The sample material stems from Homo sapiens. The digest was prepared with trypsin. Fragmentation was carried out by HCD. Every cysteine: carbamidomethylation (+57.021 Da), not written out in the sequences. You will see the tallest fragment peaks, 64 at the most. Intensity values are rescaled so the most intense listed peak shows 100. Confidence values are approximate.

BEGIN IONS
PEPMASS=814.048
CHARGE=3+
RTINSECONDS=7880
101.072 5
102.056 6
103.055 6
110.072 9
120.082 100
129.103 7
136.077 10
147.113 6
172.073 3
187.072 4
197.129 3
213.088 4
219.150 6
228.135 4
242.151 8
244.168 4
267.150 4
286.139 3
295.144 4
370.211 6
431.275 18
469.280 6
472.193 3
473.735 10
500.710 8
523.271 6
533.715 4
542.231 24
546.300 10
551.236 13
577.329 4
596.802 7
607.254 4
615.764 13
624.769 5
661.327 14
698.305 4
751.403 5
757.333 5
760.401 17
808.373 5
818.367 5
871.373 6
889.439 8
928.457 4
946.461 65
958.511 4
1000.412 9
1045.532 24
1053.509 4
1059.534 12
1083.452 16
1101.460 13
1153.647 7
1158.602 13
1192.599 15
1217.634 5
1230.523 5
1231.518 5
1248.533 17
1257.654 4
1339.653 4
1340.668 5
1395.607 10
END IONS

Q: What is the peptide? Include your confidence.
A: NGYHGDLNETFFVGEVDDGARK [98%]

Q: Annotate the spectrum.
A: 147.113 y1 | 431.275 y4 | 546.300 y5 | 661.327 y6 | 760.401 y7 | 889.439 y8 | 946.461 y9 | 473.735 y9^2 | 1045.532 y10 | 523.271 y10^2 | 1192.599 y11 | 596.802 y11^2 | 1339.653 y12 | 1053.509 y19^2 | 172.073 b2 | 472.193 b4 | 757.333 b7 | 871.373 b8 | 1000.412 b9 | 500.710 b9^2 | 1101.460 b10 | 551.236 b10^2 | 1248.533 b11 | 624.769 b11^2 | 1395.607 b12 | 698.305 b12^2 | 129.103 y1-18 | 928.457 y9-18 | 1083.452 b10-18 | 542.231 b10-18^2 | 1230.523 b11-18 | 1231.518 b11-17 | 615.764 b11-18^2 | 808.373 p-17^3 | 187.072 internal-GE | 228.135 internal-LN | 267.150 internal-FF-28 | 286.139 internal-GDL | 295.144 internal-FF | 102.056 E immonium | 110.072 H immonium | 120.082 F immonium | 136.077 Y immonium | 1340.668 y12 iso1

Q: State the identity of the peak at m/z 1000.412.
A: m/z 1000.412 is identified as b9, representing the first 9 residues (NGYHGDLNE), charge 1+.